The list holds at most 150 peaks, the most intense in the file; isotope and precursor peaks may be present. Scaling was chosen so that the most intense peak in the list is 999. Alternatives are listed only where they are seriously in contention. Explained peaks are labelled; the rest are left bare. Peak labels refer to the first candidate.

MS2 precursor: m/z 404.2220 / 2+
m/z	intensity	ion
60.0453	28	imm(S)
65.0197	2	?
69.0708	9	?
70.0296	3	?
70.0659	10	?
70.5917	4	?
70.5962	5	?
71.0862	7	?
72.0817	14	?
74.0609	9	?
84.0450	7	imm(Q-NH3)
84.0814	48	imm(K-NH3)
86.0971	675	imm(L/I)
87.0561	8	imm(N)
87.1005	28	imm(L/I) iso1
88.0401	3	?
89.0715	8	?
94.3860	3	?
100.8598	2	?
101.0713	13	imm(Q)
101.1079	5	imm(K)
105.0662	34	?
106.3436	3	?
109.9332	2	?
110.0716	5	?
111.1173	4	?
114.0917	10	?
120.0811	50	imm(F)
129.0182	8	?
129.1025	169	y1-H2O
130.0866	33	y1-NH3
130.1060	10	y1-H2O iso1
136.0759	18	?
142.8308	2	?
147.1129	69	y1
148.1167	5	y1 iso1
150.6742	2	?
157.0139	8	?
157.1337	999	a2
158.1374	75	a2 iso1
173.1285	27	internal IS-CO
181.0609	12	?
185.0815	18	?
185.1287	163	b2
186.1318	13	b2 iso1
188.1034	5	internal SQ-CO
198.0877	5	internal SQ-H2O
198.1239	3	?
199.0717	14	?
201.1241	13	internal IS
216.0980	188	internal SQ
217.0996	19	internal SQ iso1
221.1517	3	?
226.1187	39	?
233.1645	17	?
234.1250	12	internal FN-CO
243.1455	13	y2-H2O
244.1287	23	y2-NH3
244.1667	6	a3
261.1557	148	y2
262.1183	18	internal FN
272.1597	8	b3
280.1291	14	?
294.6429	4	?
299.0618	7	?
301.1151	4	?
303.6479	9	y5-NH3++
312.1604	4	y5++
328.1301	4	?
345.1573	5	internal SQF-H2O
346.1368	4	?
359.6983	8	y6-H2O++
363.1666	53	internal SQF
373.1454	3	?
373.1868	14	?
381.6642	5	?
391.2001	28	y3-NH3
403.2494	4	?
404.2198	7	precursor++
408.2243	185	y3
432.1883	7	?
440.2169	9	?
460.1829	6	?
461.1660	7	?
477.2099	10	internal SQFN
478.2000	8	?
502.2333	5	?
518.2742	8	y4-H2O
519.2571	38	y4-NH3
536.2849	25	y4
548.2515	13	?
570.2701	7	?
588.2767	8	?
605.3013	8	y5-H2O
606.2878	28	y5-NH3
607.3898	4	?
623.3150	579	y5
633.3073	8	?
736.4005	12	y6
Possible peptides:
  AISQFNK: firm
Modified residues: none; Molecular formula: C36H58N10O11; Monoisotopic mass: 806.4287 Da; Error: +1.0 ppm; Explained intensity: 90%; Precursor neutral mass: 806.429 Da

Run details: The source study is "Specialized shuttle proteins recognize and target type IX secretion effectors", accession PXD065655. Organism(s): Flavobacterium johnsoniae. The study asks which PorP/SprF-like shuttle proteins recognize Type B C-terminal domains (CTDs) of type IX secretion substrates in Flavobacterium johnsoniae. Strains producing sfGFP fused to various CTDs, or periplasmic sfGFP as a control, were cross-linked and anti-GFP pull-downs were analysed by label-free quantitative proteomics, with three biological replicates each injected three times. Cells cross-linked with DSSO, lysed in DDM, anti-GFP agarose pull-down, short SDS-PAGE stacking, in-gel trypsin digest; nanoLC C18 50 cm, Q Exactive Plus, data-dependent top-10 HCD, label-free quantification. Sample details: strain: CJ1827 (streptomycin-resistant derivative of ATCC 17061); material: cell lysate; medium: Casitone Yeast Extract (CYE); extract: anti-GFP co-immunoprecipitation after DSSO cross-linking. Protein cleavage by trypsin. The spectra were recorded on Q Exactive Plus. The software merged each recognised isotope cluster into one peak at charge 1.